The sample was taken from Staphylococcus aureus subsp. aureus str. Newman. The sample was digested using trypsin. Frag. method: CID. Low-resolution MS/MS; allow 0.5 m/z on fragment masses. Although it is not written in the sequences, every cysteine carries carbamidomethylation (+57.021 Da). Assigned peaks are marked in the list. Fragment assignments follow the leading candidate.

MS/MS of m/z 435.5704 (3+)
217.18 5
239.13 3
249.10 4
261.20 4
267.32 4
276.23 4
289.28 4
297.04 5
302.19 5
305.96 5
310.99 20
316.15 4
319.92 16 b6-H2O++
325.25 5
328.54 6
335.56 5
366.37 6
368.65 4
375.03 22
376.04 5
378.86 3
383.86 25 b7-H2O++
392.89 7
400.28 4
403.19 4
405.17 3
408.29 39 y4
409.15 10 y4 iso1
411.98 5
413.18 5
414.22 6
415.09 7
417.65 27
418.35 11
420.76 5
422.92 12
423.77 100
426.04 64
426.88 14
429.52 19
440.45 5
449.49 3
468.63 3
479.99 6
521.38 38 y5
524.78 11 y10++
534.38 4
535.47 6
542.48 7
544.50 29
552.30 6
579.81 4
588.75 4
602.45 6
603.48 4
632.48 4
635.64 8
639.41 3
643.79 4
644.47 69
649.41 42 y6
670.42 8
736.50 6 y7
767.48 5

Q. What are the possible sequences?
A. QKPNTSQLGFGK
Confidence: high, 99%
Not ruled out: none

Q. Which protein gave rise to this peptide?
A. Probable branched-chain-amino-acid aminotransferase (ilvE, P63512), residues 15 to 26.

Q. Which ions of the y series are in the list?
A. y4, y5, y6, y7 and y10.